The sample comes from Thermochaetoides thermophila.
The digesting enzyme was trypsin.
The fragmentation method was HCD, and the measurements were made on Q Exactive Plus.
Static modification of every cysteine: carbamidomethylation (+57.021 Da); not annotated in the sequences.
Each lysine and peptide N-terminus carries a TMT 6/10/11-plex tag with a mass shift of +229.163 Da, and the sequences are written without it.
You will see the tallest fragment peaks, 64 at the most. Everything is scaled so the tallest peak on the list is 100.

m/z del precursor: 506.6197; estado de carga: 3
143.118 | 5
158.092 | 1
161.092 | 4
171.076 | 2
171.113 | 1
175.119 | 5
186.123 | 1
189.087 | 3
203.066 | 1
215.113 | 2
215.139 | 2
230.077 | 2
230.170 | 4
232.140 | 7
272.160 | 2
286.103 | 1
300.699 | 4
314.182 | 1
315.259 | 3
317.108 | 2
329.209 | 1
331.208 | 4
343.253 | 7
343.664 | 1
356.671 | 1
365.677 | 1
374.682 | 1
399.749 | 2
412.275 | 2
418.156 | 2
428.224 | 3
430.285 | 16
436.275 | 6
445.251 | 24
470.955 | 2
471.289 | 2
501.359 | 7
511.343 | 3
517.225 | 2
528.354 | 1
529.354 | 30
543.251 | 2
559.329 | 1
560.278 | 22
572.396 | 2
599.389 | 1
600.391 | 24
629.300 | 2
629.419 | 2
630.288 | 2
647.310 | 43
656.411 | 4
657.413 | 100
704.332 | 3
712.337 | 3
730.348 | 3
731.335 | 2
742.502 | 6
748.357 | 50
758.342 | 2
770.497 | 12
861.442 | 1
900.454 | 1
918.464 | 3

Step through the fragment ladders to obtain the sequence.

The precursor, m/z 506.6197 with charge state 3+, has neutral mass 1516.837 Da.

From the C-terminus, the y series, with water plus one proton (19.018) as its origin:
y1 175.119: +156.101 = R
y2 232.140: +57.021 = G
y3 331.208: +99.068 = V
y4 445.251: +114.043 = N
y5 560.278: +115.027 = D
y6 647.310: +87.032 = S
y7 748.357: +101.047 = T
y8 861.442: +113.085 = L/I
y9 918.464: +57.022 = G
Whole peptide (MH+) minus the last y ion: 599.38 = an unread stretch

Take a proton (1.007) as the start and read the b series from the N-terminus:
b1 343.253: +342.246 = L/I with the terminal +229.16
b2 430.285: +87.032 = S
b3 529.354: +99.069 = V
b4 600.391: +71.037 = A
b5 657.413: +57.022 = G
b6 770.497: +113.084 = L/I

Answer: the peptide is ISVAGITSDNVGR, with calculated mass 1516.841 Da. The masses do not tell L from I, so that choice is not read from the ladders.

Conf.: 0.99
Ions assigned:
175.119  y1
232.140  y2
331.208  y3
445.251  y4
560.278  y5
647.310  y6
748.357  y7
374.682  y7 2+
861.442  y8
918.464  y9
343.253  b1
430.285  b2
529.354  b3
600.391  b4
657.413  b5
770.497  b6
158.092  y1-NH3
215.113  y2-NH3
314.182  y3-NH3
428.224  y4-NH3
543.251  y5-NH3
629.300  y6-H2O
630.288  y6-NH3
730.348  y7-H2O
731.335  y7-NH3
365.677  y7-H2O 2+
900.454  y9-H2O
412.275  b2-H2O
511.343  b3-H2O
315.259  a1
501.359  a3
572.396  a4
629.419  a5
742.502  a6
143.118  int(VA-CO)
161.092  int(TS-CO)
171.076  int(TS-H2O)
171.113  int(VA)
189.087  int(TS)
203.066  int(SD)
215.139  int(IT)
230.077  int(DN)
272.160  int(GIT)
317.108  int(SDN)
418.156  int(TSDN)
230.170  intact tag